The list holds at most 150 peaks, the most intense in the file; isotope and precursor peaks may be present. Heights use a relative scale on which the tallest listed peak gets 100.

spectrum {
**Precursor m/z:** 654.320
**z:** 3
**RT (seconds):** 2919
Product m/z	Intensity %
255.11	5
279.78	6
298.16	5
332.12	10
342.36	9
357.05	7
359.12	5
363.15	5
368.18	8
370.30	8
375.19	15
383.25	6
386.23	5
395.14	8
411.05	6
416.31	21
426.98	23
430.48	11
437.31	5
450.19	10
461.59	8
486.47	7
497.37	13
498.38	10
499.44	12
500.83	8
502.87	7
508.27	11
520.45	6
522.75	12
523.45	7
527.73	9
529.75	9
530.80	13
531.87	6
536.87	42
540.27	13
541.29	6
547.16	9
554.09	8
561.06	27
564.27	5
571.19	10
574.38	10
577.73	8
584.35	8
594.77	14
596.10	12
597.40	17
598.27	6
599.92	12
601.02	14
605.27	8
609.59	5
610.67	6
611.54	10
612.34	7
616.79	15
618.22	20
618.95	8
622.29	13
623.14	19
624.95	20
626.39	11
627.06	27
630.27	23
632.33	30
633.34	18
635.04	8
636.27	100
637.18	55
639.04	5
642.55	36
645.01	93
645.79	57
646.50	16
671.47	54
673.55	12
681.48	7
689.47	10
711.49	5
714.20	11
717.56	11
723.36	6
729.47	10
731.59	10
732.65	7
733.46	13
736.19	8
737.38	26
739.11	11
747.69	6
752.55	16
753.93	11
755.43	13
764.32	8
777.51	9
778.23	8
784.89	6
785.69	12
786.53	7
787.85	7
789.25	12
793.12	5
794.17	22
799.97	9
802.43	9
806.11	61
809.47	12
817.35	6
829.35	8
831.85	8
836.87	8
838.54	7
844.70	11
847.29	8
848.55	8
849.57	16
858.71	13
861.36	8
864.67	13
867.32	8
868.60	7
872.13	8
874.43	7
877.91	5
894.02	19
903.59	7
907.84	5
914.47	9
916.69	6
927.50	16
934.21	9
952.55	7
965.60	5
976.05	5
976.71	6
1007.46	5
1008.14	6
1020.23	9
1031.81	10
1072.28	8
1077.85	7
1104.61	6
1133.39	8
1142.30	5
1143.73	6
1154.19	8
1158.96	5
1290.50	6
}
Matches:
1. SSSLPSASGDSSNLPSAPATK, probability 90%
Elemental formula: C80H133N23O34
Bond coverage: 8 of 20
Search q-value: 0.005
Protein match: Enhancer trap locus 4 (Etl4, A0A8I6GEH8)
Residues: 1861-1881
Precursor neutral mass: 1959.938 Da
What each peak is:
mz,ion
671.47,y7
536.87,y11(2+)
630.27,b7
794.17,y17(2+)
416.31,y4
623.14,y13(2+)
894.02,y19(2+)
375.19,b4
574.38,y6
1290.50,b14

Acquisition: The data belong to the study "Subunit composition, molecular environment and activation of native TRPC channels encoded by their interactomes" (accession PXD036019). Organisms in this study: Mus musculus and Rattus norvegicus. Experimental condition: material: brain plasma membrane-enriched fraction; extract: solubilised in ComplexioLyte CL-91. Peptides were generated by digestion with trypsin. Low-resolution MS/MS; allow 0.5 m/z on fragment masses.